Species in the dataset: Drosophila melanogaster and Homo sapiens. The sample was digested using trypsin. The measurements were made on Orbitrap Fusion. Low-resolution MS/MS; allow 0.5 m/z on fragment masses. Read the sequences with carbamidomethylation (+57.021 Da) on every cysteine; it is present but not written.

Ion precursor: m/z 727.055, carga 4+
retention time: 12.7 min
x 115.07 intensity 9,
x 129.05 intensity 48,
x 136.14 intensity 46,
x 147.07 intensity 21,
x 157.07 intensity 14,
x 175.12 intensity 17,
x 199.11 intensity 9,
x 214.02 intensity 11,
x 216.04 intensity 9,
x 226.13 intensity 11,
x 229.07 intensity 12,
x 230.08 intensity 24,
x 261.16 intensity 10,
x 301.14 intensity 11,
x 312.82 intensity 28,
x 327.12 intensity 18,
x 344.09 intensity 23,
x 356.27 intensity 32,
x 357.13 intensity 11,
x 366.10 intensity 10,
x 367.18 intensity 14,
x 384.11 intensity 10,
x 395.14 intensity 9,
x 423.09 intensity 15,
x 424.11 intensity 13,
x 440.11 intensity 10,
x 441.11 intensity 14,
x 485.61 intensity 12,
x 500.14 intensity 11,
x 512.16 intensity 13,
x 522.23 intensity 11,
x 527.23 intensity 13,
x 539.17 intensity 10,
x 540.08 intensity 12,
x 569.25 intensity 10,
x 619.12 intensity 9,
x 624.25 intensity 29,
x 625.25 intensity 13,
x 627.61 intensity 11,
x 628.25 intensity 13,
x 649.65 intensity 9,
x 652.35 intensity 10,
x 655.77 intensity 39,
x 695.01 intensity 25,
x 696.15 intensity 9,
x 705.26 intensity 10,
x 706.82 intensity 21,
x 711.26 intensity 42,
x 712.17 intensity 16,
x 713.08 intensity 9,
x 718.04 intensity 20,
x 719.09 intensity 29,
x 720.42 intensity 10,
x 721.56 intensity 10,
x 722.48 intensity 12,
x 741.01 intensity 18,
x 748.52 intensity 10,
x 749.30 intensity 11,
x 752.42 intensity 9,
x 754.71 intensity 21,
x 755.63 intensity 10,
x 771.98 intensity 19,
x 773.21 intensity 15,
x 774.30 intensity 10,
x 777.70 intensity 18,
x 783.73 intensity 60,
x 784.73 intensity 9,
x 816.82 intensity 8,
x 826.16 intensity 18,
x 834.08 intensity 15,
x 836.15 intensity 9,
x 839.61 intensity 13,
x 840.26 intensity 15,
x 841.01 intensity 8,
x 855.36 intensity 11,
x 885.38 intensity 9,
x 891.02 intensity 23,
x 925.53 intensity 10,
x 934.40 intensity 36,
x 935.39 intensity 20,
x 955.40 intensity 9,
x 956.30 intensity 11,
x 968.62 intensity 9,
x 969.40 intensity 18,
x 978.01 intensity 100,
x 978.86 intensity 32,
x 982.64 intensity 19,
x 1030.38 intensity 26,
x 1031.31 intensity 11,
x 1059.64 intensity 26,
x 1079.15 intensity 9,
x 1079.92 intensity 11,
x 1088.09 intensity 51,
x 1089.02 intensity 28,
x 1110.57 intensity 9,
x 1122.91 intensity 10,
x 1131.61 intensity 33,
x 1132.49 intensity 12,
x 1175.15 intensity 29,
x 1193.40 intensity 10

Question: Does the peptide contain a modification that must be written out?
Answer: Negative.

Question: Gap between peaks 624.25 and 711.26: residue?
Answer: Difference 87.01, in line with serine (S) (residue mass 87.03).

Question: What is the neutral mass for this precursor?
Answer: Taking the proton mass 1.00728 off the m/z and then multiplying by 4 gives 2904.191 Da.

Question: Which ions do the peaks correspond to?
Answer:
y1 175.12
y4 527.23
y5 624.25
y6 711.26
y6^2+ 356.27
y7 826.16
y8 955.40
y13^2+ 834.08
y14^2+ 891.02
y15^2+ 934.40
y16^2+ 978.01
y17^2+ 1059.64
y18^2+ 1088.09
y19^2+ 1131.61
y20^2+ 1175.15
y20^3+ 783.73
b2 115.07
b3 229.07
b4 344.09
y1-18 157.07
b5-17 384.11
b6-17 441.11
b7-18 539.17
y3 or b6-18 440.11
immonium Y 136.14
y5 iso1 625.25
y6 iso1 712.17

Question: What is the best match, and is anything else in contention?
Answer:
1. GGNDGGVSSGYSSNYRDNYEDSPSHQR (confidence 99%)

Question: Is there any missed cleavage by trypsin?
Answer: Missed after R16; count 1.

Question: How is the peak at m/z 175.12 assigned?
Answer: The signal at m/z 175.12 corresponds to y1, namely the last residue (R), charge 1+.